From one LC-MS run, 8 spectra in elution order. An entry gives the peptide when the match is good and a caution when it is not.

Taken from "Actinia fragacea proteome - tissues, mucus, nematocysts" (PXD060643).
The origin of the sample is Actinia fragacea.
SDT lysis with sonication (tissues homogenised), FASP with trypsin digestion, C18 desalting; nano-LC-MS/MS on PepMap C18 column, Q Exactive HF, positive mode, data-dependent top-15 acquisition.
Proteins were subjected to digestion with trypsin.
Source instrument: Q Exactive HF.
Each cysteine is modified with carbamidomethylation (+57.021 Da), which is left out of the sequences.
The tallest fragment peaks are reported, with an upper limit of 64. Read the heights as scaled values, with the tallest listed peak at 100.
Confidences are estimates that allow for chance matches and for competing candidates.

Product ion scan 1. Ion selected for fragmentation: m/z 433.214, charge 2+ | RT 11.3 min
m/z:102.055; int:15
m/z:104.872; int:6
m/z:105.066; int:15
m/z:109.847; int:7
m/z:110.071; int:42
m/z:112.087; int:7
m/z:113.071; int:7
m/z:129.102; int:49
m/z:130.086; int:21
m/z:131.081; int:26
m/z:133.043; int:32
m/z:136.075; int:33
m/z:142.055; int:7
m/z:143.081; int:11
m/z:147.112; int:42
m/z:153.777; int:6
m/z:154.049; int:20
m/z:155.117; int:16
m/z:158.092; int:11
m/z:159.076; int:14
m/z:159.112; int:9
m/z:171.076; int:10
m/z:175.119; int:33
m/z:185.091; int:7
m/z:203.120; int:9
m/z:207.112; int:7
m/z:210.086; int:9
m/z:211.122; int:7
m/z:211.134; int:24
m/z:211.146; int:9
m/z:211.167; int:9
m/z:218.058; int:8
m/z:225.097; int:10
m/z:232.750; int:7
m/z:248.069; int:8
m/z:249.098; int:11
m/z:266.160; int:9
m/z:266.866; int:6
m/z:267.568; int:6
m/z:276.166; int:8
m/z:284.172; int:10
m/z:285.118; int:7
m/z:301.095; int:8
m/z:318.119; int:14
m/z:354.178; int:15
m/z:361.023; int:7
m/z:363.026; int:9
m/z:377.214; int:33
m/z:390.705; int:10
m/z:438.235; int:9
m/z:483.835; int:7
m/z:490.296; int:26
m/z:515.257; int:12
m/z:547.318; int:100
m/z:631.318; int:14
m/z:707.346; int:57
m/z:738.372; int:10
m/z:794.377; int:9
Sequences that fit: unassigned
Observed mass: 864.413 Da

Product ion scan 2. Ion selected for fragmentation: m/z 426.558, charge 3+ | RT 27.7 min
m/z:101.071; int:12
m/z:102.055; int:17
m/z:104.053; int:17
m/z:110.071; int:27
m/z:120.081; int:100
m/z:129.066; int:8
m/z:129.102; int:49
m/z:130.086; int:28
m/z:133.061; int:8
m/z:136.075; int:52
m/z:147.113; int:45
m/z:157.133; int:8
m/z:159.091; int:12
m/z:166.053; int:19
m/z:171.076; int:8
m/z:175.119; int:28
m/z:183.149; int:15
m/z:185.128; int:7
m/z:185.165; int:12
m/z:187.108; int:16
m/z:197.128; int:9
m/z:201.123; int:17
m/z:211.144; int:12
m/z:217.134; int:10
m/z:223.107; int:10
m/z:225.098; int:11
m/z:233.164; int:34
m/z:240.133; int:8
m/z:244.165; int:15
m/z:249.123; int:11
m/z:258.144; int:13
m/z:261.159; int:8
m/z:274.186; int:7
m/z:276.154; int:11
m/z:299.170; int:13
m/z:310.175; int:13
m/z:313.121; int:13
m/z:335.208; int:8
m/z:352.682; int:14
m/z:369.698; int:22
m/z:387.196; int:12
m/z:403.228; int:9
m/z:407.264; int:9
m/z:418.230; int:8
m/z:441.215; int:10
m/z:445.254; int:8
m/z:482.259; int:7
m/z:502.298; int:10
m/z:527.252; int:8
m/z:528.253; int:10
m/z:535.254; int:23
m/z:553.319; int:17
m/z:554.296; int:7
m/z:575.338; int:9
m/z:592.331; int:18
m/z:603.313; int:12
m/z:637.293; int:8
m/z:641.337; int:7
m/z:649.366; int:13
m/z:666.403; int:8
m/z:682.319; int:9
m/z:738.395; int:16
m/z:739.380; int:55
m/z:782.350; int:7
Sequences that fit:
1) QKLEPFMQEK (confidence 85%)
Explained intensity: 32%
Observed mass: 1276.652 Da
Peak labels:
120.08 → b2-H2O++
129.10 → y1-H2O
147.11 → y1
130.09 → y1-NH3
535.25 → y4
102.06 → imm(E)
104.05 → imm(M)
258.14 → y2-H2O
101.07 → a1
276.15 → y2
682.32 → y5
240.13 → b2-NH3
482.26 → b4-NH3

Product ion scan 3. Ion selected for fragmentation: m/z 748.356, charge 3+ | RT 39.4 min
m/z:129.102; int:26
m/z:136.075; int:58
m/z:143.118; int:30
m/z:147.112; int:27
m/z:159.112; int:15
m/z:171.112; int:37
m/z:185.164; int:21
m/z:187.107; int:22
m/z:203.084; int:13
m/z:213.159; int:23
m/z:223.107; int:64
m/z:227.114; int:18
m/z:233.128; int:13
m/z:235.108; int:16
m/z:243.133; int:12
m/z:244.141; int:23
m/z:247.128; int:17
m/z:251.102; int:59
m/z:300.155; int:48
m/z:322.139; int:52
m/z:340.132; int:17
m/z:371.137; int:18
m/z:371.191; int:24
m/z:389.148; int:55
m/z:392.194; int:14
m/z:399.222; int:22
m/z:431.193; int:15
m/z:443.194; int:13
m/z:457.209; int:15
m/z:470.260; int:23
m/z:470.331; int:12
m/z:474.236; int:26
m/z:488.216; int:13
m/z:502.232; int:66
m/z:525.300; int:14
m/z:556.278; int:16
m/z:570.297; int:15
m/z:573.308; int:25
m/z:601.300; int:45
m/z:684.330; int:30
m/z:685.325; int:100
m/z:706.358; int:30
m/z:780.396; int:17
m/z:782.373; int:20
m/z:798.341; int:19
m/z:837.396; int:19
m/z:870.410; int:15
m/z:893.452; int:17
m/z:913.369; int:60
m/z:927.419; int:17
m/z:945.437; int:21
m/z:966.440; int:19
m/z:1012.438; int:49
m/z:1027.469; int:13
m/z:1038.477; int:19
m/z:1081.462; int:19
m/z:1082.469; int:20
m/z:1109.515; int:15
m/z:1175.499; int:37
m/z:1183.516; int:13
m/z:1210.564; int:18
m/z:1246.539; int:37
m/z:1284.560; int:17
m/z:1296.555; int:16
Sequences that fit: none found
Observed mass: 2242.046 Da

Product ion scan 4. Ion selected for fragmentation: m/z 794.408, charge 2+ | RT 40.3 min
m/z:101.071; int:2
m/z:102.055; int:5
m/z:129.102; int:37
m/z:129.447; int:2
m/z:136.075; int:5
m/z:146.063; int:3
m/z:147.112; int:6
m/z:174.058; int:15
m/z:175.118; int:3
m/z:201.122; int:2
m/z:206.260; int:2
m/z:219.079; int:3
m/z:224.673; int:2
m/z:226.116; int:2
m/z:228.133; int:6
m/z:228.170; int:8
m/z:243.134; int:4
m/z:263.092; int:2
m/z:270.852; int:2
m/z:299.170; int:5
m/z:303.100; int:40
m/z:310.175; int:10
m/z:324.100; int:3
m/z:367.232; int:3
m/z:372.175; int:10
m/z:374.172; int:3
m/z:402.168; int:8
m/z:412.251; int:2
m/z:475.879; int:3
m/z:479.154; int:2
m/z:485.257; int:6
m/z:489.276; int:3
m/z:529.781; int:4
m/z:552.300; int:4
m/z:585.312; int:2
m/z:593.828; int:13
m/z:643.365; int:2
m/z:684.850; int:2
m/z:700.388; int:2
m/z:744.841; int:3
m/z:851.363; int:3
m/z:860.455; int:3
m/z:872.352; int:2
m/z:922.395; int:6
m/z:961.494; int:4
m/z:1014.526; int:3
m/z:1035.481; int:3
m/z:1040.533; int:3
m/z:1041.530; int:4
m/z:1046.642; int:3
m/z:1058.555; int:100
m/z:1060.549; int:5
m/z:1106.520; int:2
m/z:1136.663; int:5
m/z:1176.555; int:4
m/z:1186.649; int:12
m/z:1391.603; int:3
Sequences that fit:
1) (+42.01)-MEVKPTTNGVGVTGR (confidence 90%)
Explained intensity: 58%
Observed mass: 1586.801 Da
Peak labels:
1058.56 → y11
303.10 → b2
174.06 → b1
593.83 → y12++
1186.65 → y12
402.17 → b3
228.17 → internal VK
102.06 → imm(E)
1041.53 → y11-NH3
529.78 → y11++
961.49 → y10
374.17 → a3
489.28 → y5
175.12 → y1
146.06 → a1
860.46 → y9
585.31 → y12-NH3++
201.12 → internal VT
643.37 → y13++

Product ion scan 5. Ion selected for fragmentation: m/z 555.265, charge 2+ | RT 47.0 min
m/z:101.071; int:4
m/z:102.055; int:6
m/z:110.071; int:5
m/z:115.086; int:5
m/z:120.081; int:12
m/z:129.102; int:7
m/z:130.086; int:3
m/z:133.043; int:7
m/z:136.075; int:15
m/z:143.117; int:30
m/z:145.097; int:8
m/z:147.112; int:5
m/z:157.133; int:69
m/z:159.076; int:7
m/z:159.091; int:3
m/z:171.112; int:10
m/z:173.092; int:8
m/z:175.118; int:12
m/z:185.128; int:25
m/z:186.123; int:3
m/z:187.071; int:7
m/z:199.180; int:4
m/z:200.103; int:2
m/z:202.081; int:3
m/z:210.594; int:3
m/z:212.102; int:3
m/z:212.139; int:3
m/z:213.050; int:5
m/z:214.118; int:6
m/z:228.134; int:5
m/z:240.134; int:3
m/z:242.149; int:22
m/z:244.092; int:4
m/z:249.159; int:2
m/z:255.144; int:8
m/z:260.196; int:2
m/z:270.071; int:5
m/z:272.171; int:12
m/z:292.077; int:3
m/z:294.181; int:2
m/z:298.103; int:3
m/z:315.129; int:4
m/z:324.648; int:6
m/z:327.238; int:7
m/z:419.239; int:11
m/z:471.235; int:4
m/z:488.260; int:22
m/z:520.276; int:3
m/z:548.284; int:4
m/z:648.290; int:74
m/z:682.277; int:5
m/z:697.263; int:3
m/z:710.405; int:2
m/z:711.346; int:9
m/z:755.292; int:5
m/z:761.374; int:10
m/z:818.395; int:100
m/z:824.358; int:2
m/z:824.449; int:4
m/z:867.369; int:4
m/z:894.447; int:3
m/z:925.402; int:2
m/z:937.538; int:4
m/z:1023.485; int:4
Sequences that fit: no reliable match
Observed mass: 1108.515 Da

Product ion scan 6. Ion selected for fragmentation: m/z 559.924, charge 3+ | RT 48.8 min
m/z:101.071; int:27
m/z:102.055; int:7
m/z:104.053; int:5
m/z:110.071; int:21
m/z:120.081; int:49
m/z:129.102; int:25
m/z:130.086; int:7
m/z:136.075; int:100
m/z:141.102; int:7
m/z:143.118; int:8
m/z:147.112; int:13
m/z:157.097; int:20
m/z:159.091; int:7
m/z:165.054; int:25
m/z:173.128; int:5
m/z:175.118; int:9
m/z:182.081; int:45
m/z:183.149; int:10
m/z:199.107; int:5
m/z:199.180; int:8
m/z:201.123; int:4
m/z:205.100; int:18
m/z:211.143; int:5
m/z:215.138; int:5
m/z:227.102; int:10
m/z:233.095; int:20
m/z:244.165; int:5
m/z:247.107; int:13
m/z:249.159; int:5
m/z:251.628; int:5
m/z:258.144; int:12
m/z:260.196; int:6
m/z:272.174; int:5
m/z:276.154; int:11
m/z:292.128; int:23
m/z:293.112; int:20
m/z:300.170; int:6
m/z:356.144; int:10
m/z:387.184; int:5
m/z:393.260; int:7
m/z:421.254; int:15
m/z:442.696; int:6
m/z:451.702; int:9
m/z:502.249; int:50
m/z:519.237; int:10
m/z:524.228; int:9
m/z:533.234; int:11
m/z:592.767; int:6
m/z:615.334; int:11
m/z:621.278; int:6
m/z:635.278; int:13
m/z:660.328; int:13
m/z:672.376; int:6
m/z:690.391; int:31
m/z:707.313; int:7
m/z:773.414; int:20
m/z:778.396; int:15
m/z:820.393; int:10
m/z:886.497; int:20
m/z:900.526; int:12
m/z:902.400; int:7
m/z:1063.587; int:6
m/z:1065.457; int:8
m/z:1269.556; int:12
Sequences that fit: unidentified
Observed mass: 1676.750 Da

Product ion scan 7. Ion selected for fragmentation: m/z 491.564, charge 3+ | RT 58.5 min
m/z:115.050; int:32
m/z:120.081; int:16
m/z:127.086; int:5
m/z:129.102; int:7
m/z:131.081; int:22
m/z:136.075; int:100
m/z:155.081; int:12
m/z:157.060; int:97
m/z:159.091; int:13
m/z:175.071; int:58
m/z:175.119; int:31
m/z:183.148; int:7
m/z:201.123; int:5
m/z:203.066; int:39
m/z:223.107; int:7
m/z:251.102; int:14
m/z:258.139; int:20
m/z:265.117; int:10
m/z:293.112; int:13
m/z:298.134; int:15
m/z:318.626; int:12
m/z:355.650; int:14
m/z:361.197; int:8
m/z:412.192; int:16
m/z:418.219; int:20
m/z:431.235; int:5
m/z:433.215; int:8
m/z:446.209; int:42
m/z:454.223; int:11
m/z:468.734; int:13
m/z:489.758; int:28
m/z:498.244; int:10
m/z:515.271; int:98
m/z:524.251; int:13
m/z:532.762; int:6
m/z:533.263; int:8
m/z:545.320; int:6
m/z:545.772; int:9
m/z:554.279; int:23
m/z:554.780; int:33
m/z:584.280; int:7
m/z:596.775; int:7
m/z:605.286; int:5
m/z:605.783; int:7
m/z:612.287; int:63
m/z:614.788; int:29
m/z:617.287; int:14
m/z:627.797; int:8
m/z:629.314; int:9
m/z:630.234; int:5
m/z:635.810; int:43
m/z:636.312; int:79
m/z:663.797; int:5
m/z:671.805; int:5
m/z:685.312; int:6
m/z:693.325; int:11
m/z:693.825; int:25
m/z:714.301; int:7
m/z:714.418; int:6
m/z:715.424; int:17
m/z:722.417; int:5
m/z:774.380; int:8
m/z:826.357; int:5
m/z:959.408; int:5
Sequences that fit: not identified
Observed mass: 1471.670 Da

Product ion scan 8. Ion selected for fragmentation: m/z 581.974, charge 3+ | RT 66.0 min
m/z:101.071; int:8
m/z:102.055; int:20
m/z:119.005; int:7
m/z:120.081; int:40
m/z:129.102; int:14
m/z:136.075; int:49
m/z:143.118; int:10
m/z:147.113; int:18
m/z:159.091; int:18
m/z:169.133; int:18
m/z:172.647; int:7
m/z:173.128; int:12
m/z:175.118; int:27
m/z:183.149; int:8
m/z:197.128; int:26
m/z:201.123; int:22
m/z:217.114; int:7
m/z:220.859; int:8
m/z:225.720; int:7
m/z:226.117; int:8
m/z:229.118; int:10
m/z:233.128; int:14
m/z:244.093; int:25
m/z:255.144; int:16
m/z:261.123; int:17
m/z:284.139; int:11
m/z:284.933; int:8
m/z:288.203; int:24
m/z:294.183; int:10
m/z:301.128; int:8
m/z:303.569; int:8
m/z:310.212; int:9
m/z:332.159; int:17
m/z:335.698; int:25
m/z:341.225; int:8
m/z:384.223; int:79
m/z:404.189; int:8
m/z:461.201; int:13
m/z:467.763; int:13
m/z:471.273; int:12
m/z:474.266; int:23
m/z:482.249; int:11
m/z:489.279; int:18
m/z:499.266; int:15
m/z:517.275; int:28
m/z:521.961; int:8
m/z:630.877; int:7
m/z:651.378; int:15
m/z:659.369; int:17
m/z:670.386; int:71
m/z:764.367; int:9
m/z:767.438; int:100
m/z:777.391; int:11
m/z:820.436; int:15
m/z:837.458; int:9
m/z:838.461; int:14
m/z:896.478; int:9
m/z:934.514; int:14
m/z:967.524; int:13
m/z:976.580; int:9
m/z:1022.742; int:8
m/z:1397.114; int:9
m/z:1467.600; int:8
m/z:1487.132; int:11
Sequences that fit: no reliable match
Observed mass: 1742.900 Da